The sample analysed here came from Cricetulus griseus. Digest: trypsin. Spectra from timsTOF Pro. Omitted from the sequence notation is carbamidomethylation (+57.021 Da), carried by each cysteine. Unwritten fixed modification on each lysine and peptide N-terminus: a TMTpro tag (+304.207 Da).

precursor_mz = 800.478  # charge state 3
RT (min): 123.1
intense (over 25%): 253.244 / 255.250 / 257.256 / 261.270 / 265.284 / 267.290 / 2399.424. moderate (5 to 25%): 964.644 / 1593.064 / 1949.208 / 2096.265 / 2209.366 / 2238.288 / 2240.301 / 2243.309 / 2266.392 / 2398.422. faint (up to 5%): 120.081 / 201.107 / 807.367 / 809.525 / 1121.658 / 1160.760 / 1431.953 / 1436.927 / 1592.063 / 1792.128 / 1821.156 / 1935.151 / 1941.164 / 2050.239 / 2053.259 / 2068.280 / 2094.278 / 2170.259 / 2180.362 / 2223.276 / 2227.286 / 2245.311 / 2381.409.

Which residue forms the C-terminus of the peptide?
Aspartate, D.

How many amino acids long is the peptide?
13 residues long.

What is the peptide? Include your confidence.
NLKPVKPMQFLGD - 0.99

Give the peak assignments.
120.081 -> imm(F), 807.367 -> y7, 964.644 -> b3, 1160.760 -> b5, 1593.064 -> b6, 1821.156 -> b8, 1949.208 -> b9, 2068.280 -> a10, 2096.265 -> b10, 2209.366 -> b11, 2266.392 -> b12, 2399.424 -> precursor

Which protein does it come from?
G-protein coupled receptor 98 (I79_011453, G3HL68), residues 5252 to 5264; number of other genes with the same peptide: 3.